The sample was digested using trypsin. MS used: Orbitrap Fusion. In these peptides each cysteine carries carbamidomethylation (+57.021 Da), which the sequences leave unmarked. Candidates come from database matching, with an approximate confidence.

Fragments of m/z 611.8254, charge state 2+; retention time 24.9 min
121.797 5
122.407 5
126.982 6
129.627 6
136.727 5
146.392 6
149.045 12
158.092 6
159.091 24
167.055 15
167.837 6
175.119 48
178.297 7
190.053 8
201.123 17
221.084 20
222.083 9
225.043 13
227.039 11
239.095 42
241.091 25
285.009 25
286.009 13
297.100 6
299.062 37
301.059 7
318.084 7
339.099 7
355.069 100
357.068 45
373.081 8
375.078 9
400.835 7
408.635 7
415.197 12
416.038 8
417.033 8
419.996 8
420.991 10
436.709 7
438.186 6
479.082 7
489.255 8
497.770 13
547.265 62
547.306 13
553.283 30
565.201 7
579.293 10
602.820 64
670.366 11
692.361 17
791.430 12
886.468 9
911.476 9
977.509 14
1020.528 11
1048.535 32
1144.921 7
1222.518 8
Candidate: EVWVRPSGHR [0.99]
Modified residues: none | Intensity explained: 34% | Observed mass: 1221.636 Da | Order not shown by the fragments: V4-R5, P6-G8
Assigned peaks:
158.092	y1-NH3
159.091	imm. W
175.119	y1
201.123	a2
415.197	b3
489.255	y8-NH3++
497.770	y8++
547.306	y9++
553.283	y5
602.820	prec-H2O++
670.366	b5
692.361	y6-NH3
791.430	y7-NH3
911.476	b8
977.509	y8-NH3
1048.535	b9